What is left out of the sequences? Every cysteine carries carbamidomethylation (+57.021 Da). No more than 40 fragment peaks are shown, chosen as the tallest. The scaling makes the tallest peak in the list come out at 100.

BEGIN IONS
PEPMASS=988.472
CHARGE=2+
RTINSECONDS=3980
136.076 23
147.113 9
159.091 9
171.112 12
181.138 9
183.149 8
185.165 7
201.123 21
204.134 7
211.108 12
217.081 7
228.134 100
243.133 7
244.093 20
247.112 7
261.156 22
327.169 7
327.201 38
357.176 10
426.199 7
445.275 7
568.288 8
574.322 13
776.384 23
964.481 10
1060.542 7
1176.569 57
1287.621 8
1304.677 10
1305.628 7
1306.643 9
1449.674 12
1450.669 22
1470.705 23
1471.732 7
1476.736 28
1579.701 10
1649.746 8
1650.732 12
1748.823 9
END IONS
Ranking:
1. VQVAEGSEPDGFWEALGGK (prob. 99%)
Cleavages seen: 11 of 18
Protein's organism: Homo sapiens
Measured neutral mass: 1974.929 Da
Order not fixed by the main ion series: V1-Q2, A4-E5, G6-S7, P9-D10, G11-W13, A15-L16
Matched peaks: 147.113 is y1, 159.091 is imm W, 171.112 is int(VA), 204.134 is y2, 211.108 is b2-NH3, 217.081 is int(SE), 228.134 is b2, 261.156 is y3, 327.201 is b3, 357.176 is int(VAEG), 445.275 is y5, 574.322 is y6, 964.481 is y9, 1176.569 is y11, 1287.621 is y12-H2O, 1305.628 is y12, 1449.674 is y14, 1649.746 is y16, 1748.823 is y17

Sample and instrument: Sample origin: Homo sapiens. Fragmented by HCD.